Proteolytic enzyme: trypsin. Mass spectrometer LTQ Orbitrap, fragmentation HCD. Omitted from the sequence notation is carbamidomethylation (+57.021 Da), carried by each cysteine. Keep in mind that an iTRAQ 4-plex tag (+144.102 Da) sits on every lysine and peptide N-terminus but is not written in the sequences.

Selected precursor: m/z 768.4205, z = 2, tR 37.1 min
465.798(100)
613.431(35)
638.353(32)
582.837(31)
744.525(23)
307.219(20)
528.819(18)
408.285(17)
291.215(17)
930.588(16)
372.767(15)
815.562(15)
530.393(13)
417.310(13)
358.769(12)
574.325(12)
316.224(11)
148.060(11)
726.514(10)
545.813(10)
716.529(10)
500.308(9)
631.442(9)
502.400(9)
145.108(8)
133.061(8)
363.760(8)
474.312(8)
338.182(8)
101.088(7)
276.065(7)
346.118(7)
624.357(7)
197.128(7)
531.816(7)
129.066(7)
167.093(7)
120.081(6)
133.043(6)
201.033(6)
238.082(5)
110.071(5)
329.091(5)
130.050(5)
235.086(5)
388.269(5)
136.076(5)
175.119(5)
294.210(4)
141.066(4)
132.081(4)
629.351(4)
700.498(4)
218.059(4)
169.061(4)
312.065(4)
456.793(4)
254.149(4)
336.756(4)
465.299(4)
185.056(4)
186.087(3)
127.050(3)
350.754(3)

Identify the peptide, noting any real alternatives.
KITIADCGQLE
How sure: 99%

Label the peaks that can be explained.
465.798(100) [b6^2]
613.431(35) [b3-H2O]
638.353(32) [b9^2]
582.837(31) [?]
744.525(23) [b4]
307.219(20) [?]
528.819(18) [?]
408.285(17) [b5^2]
291.215(17) [?]
930.588(16) [b6]
372.767(15) [?]
815.562(15) [b5]
530.393(13) [b2]
417.310(13) [b1]
358.769(12) [?]
574.325(12) [b8^2]
316.224(11) [?]
148.060(11) [y1]
726.514(10) [b4-H2O]
545.813(10) [b7^2]
716.529(10) [a4]
500.308(9) [?]
631.442(9) [b3]
502.400(9) [a2]
145.108(8) [tag ion]
133.061(8) [?]
363.760(8) [?]
474.312(8) [?]
338.182(8) [?]
101.088(7) [?]
276.065(7) [internal DC]
346.118(7) [internal CGQ]
624.357(7) [?]
197.128(7) [?]
531.816(7) [?]
129.066(7) [?]
167.093(7) [?]
120.081(6) [?]
133.043(6) [imm(C(cam))]
201.033(6) [?]
238.082(5) [?]
110.071(5) [?]
329.091(5) [?]
130.050(5) [y1-H2O]
235.086(5) [?]
388.269(5) [?]
136.076(5) [?]
175.119(5) [?]
294.210(4) [?]
141.066(4) [?]
132.081(4) [?]
629.351(4) [b9-H2O^2]
700.498(4) [?]
218.059(4) [internal CG]
169.061(4) [?]
312.065(4) [?]
456.793(4) [b6-H2O^2]
254.149(4) [?]
336.756(4) [?]
465.299(4) [?]
185.056(4) [?]
186.087(3) [internal GQ]
127.050(3) [?]
350.754(3) [?]

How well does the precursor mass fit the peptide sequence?
The m/z should be 768.4207 in theory, so the error is -0.3 ppm.

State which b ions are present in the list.
b1, b2, b3, b4, b5, b6, b7, b8 and b9.

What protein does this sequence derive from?
Peptidyl-prolyl cis-trans isomerase A (PPIA, P62937), residues 155 to 165.

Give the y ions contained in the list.
y1.